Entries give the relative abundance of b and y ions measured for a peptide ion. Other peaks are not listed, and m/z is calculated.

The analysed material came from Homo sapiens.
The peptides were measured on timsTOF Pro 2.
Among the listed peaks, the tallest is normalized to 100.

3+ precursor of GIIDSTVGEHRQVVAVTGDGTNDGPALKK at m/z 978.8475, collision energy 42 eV
* 613.40 -> 54 = y6
* 696.87 -> 79 = b13^2
* 728.43 -> 57 = y7
* 746.40 -> 85 = b14^2
* 831.45 -> 72 = b16^2
* 881.98 -> 92 = b17^2
* 996.51 -> 100 = b20^2
* 1000.54 -> 57 = y10
* 1032.05 -> 80 = y20^2
* 1115.57 -> 37 = y11
* 1125.09 -> 94 = y22^2
* 1161.57 -> 76 = b23^2
* 1172.59 -> 48 = y12
* 1268.66 -> 77 = y25^2
* 1273.64 -> 78 = y13
* 1392.72 -> 50 = b13
* 1443.74 -> 8 = y15
* 1641.88 -> 55 = y17

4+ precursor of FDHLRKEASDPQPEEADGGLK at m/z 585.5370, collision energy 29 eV
* 317.22 -> 16 = y3
* 374.24 -> 26 = y4
* 400.16 -> 20 = b3
* 458.22 -> 88 = y9^2
* 463.75 -> 18 = b7^2
* 489.27 -> 12 = y5
* 499.26 -> 12 = b8^2
* 513.25 -> 10 = b4
* 542.78 -> 20 = b9^2
* 560.30 -> 23 = y6
* 570.78 -> 25 = y11^2
* 600.29 -> 100 = b10^2
* 648.82 -> 29 = b11^2
* 669.35 -> 13 = b5
* 689.35 -> 39 = y7
* 712.85 -> 66 = b12^2
* 797.44 -> 9 = b6
* 818.39 -> 28 = y8
* 825.90 -> 12 = b14^2
* 890.42 -> 20 = b15^2
* 915.44 -> 86 = y9
* 926.48 -> 8 = b7
* 997.52 -> 6 = b8
* 1084.55 -> 8 = b9
* 1199.58 -> 7 = b10
* 1296.63 -> 7 = b11

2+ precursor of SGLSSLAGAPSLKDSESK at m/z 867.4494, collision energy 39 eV
* 258.14 -> 100 = b3
* 565.25 -> 20 = y5
* 616.33 -> 61 = b7
* 990.51 -> 44 = y9
* 1061.55 -> 95 = y10
* 1118.57 -> 55 = y11
* 1189.61 -> 35 = y12
* 1284.68 -> 35 = b14
* 1302.69 -> 34 = y13
* 1500.75 -> 73 = b16
* 1589.84 -> 45 = y16

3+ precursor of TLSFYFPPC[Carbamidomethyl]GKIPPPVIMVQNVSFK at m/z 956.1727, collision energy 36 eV
* 215.14 -> 49 = b2
* 302.17 -> 22 = b3
* 381.21 -> 24 = y3
* 449.24 -> 29 = b4
* 594.32 -> 15 = y5
* 612.30 -> 33 = b5
* 631.35 -> 42 = y11^2
* 649.82 -> 35 = b11^2
* 679.88 -> 42 = y12^2
* 706.36 -> 21 = b12^2
* 722.38 -> 28 = y6
* 728.41 -> 100 = y13^2
* 754.88 -> 54 = b13^2
* 759.37 -> 24 = b6
* 784.95 -> 25 = y14^2
* 821.45 -> 22 = y7
* 856.42 -> 32 = b7
* 901.47 -> 17 = b16^2
* 952.49 -> 37 = y8
* 953.48 -> 22 = b8
* 957.52 -> 30 = y17^2
* 958.01 -> 44 = b17^2
* 1054.57 -> 70 = y19^2
* 1065.58 -> 3 = y9
* 1073.07 -> 34 = b19^2
* 1113.51 -> 26 = b9
* 1128.11 -> 37 = y20^2
* 1164.64 -> 16 = y10
* 1209.64 -> 15 = y21^2
* 1243.65 -> 37 = b22^2
* 1261.70 -> 24 = y11
* 1283.17 -> 24 = y22^2
* 1298.62 -> 23 = b11
* 1326.69 -> 23 = y23^2
* 1358.75 -> 3 = y12
* 1411.71 -> 22 = b12
* 1455.80 -> 33 = y13
* 1508.76 -> 9 = b13

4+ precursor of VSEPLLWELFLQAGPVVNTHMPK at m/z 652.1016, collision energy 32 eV
* 463.25 -> 95 = y8^2
* 511.78 -> 100 = y9^2
* 526.29 -> 26 = b5
* 540.29 -> 54 = y10^2
* 639.37 -> 48 = b6
* 696.38 -> 17 = y13^2
* 727.36 -> 36 = y6
* 826.42 -> 37 = y7
* 890.97 -> 25 = y16^2
* 925.49 -> 44 = y8
* 954.49 -> 5 = b8
* 1067.58 -> 46 = b9
* 1079.57 -> 38 = y10
* 1214.65 -> 36 = b10

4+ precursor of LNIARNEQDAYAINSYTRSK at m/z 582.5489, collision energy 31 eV
* 228.13 -> 52 = b2
* 390.25 -> 38 = y3
* 406.22 -> 31 = b7^2
* 428.22 -> 41 = y7^2
* 484.76 -> 52 = y8^2
* 491.29 -> 56 = y4
* 520.28 -> 63 = y9^2
* 527.77 -> 42 = b9^2
* 563.29 -> 52 = b10^2
* 601.81 -> 92 = y10^2
* 637.33 -> 56 = y11^2
* 644.82 -> 40 = b11^2
* 654.36 -> 72 = y5
* 682.40 -> 3 = b6
* 694.84 -> 42 = y12^2
* 736.88 -> 57 = b13^2
* 741.39 -> 96 = y6
* 811.44 -> 22 = b7
* 823.39 -> 40 = y14^2
* 837.42 -> 25 = b15^2
* 855.43 -> 100 = y7
* 958.47 -> 27 = y16^2
* 968.52 -> 28 = y8
* 1039.55 -> 22 = y9
* 1054.53 -> 59 = b9
* 1125.56 -> 29 = b10
* 1202.62 -> 22 = y10
* 1359.67 -> 24 = b12

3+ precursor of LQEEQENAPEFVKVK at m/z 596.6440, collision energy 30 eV
* 242.15 -> 46 = b2
* 371.19 -> 81 = b3
* 374.28 -> 49 = y3
* 375.23 -> 77 = y6^2
* 423.76 -> 100 = y7^2
* 459.28 -> 77 = y8^2
* 473.34 -> 49 = y4
* 500.24 -> 67 = b4
* 516.30 -> 61 = y9^2
* 580.82 -> 60 = y10^2
* 620.41 -> 57 = y5
* 628.29 -> 58 = b5
* 644.85 -> 48 = y11^2
* 709.37 -> 43 = y12^2
* 749.46 -> 36 = y6
* 757.34 -> 48 = b6
* 771.88 -> 42 = b13^2
* 773.89 -> 52 = y13^2
* 837.92 -> 61 = y14^2
* 846.51 -> 75 = y7
* 871.38 -> 72 = b7
* 917.55 -> 23 = y8
* 942.42 -> 58 = b8
* 1031.59 -> 19 = y9
* 1160.63 -> 29 = y10
* 1168.51 -> 22 = b10
* 1414.65 -> 42 = b12